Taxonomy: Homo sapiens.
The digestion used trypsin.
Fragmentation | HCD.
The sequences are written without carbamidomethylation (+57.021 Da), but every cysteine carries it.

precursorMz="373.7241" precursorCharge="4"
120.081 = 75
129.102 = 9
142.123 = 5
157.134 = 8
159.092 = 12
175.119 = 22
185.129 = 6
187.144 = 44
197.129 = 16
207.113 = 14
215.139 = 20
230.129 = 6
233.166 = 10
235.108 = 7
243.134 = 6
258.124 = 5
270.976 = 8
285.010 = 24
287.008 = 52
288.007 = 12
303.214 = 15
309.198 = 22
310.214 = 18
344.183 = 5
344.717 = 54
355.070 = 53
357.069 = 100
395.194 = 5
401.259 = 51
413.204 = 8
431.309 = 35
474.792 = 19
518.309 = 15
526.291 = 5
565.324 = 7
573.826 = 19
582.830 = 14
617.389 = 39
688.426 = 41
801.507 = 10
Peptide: ITLESFLAWKKR (very strong)
Modifications: none; Formula: C71H114N18O17; Calculated mass: 1490.8609 Da; Mass error: +4.3 ppm; Intensity explained: 67%; Bonds covered: 10 of 11; Source protein: Zinc finger CCCH domain-containing protein 15 (ZC3H15, Q8WU90); Taxon: Homo sapiens; Observed mass: 1490.867 Da; Order not shown by the fragments: I1-T2
Annotation: 175.119 is y1 | 303.214 is y2 | 431.309 is y3 | 617.389 is y4 | 309.198 is y4²⁺ | 688.426 is y5 | 344.717 is y5²⁺ | 801.507 is y6 | 401.259 is y6²⁺ | 474.792 is y7²⁺ | 518.309 is y8²⁺ | 582.830 is y9²⁺ | 215.139 is b2 | 573.826 is y9-H2O²⁺ | 197.129 is b2-H2O | 310.214 is b3-H2O | 526.291 is b5-H2O | 187.144 is a2 | 157.134 is int. LA-CO | 185.129 is int. LA | 207.113 is int. SF-CO | 230.129 is int. AW-CO | 235.108 is int. SF | 243.134 is int. LE | 258.124 is int. AW | 344.183 is int. TLE | 120.081 is imm F | 159.092 is imm W